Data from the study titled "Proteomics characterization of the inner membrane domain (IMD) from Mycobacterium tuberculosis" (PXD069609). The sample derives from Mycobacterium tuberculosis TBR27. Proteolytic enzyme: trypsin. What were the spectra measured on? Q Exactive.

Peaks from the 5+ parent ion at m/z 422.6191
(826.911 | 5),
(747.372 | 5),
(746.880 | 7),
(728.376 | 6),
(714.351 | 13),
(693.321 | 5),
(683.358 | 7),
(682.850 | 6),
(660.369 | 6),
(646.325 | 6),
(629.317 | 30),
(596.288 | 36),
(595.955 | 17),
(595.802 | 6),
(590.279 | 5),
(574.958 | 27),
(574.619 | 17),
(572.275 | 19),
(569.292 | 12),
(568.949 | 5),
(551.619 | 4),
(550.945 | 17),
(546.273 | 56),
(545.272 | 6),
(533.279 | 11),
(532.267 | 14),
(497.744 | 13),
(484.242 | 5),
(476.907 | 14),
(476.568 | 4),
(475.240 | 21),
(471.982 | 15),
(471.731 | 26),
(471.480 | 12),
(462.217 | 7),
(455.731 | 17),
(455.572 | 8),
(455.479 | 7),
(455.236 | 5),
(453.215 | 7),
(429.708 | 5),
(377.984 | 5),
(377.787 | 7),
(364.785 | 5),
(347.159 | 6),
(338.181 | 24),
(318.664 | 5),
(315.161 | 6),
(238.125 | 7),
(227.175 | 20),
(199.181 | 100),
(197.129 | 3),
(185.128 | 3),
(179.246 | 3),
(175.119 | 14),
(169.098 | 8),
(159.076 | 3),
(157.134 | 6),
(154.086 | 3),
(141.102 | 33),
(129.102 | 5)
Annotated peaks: 175.119 y1; 199.181 a2; 227.175 b2; 238.125 y3²⁺; 315.161 y5-CH4SO²⁺; 338.181 y2; 347.159 y5²⁺; 475.240 y3; 476.568 y12³⁺; 546.273 y4; 572.275 y15³⁺; 595.955 y16³⁺; 596.288 y16³⁺ isotope; 629.317 y5-CH4SO; 693.321 y5; 714.351 y12²⁺; 728.376 y6-CH4SO
Candidate peptides:
  LIPAGTEHRPSSAVM(+15.99)AHYR - very high, 99%
Modified residues: oxidation on M15; Calculated mass: 2108.0585 Da; Protein: Haloalkane dehalogenase 2 (dhmA2, P9WMS1); Species: Mycobacterium tuberculosis; Precursor neutral mass: 2108.059 Da